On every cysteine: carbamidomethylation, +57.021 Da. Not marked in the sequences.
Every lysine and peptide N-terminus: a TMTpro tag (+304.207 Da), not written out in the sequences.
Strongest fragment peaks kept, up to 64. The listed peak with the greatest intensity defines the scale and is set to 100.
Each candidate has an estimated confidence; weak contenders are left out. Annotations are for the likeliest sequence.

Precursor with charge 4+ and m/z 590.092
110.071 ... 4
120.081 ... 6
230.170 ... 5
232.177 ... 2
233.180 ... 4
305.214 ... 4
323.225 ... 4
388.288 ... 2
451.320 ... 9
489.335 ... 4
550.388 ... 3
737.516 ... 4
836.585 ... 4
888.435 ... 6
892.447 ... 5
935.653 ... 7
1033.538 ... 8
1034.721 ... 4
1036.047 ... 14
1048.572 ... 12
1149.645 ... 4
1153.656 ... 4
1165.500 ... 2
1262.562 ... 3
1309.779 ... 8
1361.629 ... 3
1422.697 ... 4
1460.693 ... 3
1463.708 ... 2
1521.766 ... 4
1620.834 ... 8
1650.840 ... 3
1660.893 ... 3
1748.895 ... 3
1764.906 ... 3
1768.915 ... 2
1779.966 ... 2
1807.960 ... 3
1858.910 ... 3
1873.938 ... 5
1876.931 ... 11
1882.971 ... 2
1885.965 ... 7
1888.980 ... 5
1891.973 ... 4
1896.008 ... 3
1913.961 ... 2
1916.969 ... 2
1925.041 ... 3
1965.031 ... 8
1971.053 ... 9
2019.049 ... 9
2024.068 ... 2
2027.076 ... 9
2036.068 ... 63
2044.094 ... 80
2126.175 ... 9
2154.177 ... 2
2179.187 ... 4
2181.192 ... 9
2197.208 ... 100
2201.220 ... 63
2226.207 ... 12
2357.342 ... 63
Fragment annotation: none
Best candidate: unassigned
Measured neutral mass: 2356.339 Da

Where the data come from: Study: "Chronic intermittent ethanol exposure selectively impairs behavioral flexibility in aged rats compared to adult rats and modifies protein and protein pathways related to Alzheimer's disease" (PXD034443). Organism(s): Rattus norvegicus. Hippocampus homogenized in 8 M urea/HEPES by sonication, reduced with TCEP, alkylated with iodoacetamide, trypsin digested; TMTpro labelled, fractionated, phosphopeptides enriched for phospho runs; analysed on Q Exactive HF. Recorded for this sample: material: hippocampus; time: aged (70 weeks old at start); tmt mix: ethanol gavage and water gavage rats; fraction: 15. Digest: trypsin. Acquisition instrument: Q Exactive HF.